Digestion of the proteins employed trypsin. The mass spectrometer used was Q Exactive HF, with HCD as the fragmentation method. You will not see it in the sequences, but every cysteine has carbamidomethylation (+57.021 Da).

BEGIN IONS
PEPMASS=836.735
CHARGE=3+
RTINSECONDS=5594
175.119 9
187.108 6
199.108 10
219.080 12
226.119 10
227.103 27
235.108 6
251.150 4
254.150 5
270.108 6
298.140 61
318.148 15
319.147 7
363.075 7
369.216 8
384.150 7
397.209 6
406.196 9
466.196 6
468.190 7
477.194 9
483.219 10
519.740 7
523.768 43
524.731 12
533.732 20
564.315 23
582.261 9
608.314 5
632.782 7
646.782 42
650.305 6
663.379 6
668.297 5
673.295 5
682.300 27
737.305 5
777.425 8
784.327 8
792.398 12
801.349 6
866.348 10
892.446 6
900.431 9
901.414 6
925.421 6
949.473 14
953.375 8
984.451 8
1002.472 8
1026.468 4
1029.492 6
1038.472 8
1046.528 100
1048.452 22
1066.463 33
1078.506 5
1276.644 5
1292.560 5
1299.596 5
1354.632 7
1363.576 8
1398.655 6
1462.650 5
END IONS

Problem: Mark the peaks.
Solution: 254.150 = y4²⁺; 564.315 = y5; 663.379 = y6; 777.425 = y7; 892.446 = y8; 949.473 = y9; 1046.528 = y10; 523.768 = y10²⁺; 187.108 = b2; 737.305 = b6; 866.348 = b7; 953.375 = b8; 477.194 = b8²⁺; 1066.463 = b9; 533.732 = b9²⁺; 582.261 = b10²⁺; 1292.560 = b11; 646.782 = b11²⁺; 682.300 = b12²⁺; 1462.650 = b13; 1029.492 = y10-NH3; 298.140 = b3-H2O; 468.190 = b8-H2O²⁺; 1048.452 = b9-H2O; 524.731 = b9-H2O²⁺; 1299.596 = b12-CH4SO; 673.295 = b12-H2O²⁺; 1038.472 = a9; 199.108 = int PE-CO; 227.103 = int PE; 270.108 = int PGD; 384.150 = int PGDN; 397.209 = int PEAV; 483.219 = int PGDNV

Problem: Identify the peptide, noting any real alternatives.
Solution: SVEM[+15.9949]HHESLPEAVPGDNVGFNVK (confidence 0.99)